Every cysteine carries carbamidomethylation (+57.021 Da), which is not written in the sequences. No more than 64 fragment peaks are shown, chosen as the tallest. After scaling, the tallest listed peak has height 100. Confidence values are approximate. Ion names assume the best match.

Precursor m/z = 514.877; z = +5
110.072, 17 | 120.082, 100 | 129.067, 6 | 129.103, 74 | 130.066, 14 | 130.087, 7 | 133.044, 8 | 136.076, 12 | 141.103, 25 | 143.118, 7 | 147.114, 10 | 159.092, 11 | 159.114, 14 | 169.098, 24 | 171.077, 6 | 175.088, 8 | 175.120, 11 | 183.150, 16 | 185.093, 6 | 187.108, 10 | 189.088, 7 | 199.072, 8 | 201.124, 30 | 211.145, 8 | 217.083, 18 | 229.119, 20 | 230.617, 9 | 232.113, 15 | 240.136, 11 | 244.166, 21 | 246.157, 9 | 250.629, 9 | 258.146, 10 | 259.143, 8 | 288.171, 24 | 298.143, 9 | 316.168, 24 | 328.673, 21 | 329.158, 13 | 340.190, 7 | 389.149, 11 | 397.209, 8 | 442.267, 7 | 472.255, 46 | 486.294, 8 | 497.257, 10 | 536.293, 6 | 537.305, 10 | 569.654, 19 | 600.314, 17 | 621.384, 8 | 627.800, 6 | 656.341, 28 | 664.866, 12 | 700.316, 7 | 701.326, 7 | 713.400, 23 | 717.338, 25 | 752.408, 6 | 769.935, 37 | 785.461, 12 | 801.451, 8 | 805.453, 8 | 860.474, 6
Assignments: imm F 120.082, a1 133.044, y1 175.120, int AFP 316.168, y6²⁺ 328.673, int PIE 340.190, y10²⁺ 536.293, y15³⁺ 537.305, y16³⁺ 569.654, y6 656.341, y12²⁺ 664.866, b7-NH3 700.316, b7 717.338, y14²⁺ 769.935, y15²⁺ 805.453
Leading candidate: CKVNSGAFPAPIEKSISKPEGTPR (highly likely)
Calculated mass: 2569.3323 Da | Backbone bonds with an ion: 8 of 23 | Observed mass: 2569.349 Da

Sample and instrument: Sampled organism(s): Homo sapiens. Protease used: trypsin. The instrument was Q Exactive, and the fragmentation method was HCD.